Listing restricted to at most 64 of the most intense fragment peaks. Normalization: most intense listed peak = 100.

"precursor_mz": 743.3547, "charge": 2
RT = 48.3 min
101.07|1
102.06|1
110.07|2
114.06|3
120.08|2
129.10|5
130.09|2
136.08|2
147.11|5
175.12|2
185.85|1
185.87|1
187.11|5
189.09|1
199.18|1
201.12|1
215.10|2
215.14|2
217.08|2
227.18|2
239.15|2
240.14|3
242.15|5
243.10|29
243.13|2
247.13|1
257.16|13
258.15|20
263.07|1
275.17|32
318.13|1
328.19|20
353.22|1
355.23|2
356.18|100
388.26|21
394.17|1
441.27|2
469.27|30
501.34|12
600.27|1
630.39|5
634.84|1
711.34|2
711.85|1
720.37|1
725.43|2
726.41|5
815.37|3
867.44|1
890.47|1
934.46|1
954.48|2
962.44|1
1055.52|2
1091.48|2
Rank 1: DVSETSFQNAM[Oxidation]LK
How sure: probable, 90%
Mods: oxidation on M11; Intensity explained: 8%; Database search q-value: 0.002; Organism: Homo sapiens; Neutral mass: 1484.695 Da
Fragment assignments:
| m/z | ion |
|---|---|
| 101.07 | imm. Q |
| 102.06 | imm. E |
| 120.08 | imm. F |
| 129.10 | y1-H2O |
| 130.09 | y1-NH3 |
| 147.11 | y1 |
| 187.11 | a2 |
| 215.10 | b2 |
| 720.37 | y6 |
| 867.44 | y7 |
| 890.47 | y8-CH4SO |
| 954.48 | y8 |
| 1055.52 | y9 |

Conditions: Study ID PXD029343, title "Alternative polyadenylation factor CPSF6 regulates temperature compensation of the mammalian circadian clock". Sample organism: Homo sapiens. Conditions of this sample: strain: U-2 OS; material: cells. The peptides result from digestion with trypsin. Run on Q Exactive HF, fragmented with HCD.